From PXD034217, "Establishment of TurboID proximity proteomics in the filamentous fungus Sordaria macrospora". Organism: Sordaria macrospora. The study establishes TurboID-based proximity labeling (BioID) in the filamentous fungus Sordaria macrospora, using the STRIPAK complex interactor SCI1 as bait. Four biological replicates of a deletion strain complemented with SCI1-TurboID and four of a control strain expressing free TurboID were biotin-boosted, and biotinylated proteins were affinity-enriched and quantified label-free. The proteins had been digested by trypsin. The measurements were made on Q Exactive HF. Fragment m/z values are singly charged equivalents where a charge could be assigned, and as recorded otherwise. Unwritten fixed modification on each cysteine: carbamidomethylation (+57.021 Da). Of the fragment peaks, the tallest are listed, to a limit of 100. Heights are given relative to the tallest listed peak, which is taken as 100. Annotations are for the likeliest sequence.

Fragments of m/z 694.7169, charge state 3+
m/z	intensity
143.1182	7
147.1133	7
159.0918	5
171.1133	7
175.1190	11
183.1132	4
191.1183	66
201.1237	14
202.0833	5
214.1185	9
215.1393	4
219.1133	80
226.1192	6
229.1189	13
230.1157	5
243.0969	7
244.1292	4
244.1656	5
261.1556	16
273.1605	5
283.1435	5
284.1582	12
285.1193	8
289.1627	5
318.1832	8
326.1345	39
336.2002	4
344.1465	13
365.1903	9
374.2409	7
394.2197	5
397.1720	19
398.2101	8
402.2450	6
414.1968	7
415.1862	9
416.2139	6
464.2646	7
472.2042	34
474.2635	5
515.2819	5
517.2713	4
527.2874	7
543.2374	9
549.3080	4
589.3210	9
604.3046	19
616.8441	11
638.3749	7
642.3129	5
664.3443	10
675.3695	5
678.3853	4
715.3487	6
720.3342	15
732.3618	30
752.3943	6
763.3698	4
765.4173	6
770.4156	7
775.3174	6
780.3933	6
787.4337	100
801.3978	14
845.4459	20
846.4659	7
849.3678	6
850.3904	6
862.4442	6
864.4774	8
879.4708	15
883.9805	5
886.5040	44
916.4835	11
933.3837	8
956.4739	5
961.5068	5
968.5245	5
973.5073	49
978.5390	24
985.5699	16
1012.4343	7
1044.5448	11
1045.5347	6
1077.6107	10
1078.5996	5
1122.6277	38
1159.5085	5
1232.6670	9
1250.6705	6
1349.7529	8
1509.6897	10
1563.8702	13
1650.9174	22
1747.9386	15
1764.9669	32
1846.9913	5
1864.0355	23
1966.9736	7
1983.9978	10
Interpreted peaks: 787.43 (y7); 219.11 (b2); 191.12 (a2); 886.50 (y8); 1122.63 (y10); 1764.97 (y16); 1864.04 (y17); 1650.92 (y15); 261.16 (y2); 985.57 (y9); 1747.94 (y16-NH3); 1563.87 (y14); 616.84 (y11-H2O++); 214.12 (VN internal); 1232.67 (y11-H2O); 1349.75 (y12); 318.18 (b3); 770.42 (y7-NH3); 147.11 (y1); 374.24 (y3); 414.20 (PTSQ internal); 527.29 (PTSQL internal); 464.26 (VQHV internal); 143.12 (AV-CO internal); 171.11 (AV internal); 416.21 (NSTI internal); 1250.67 (y11); 968.52 (b18++); 394.22 (y7++); 1846.99 (y17-NH3); 202.08 (NS internal); 244.13 (y2-NH3); 215.14 (TI internal)
Best hit: FAVNSTIVQHVVPTSQLNK, confident, 99%
Theoretical neutral mass: 2081.1269 Da; Mass error: +0.9 ppm; Backbone bonds with an ion: 13 of 18; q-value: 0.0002; Protein match: Dynein light chain (SMACR_06309, A0A8S9A3J0); Protein's organism: Sordaria macrospora; Observed mass: 2081.129 Da